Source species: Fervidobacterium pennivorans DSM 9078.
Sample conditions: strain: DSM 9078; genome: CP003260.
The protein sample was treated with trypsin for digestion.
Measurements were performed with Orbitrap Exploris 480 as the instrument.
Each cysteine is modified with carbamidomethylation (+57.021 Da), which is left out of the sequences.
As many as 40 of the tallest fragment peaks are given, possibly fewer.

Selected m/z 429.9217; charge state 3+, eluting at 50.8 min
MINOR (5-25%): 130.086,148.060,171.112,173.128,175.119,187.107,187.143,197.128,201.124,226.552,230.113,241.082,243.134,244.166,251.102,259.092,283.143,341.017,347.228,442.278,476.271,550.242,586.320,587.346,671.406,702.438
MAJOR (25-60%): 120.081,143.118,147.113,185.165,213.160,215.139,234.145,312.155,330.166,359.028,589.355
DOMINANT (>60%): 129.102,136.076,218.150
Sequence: TQDKLILELSK, probability 99%
Elemental formula: C57H102N14O19 | Calculated monoisotopic mass: 1286.7446 Da | Error: -1.0 ppm | Intensity explained: 28% | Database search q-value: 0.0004 | Protein: Coenzyme A biosynthesis bifunctional protein CoaBC (coaBC, H9UDH5) | Position in protein: 288-298 | Protein's organism: Fervidobacterium pennivorans | Order not fixed by the main ion series: T1-Q2, D3-L5
Marked peaks: 147.113 y1 | 234.145 y2 | 347.228 y3 | 476.271 y4 | 589.355 y5 | 702.438 y6 | 230.113 b2 | 586.320 b5 | 129.102 y1-H2O | 130.086 y1-NH3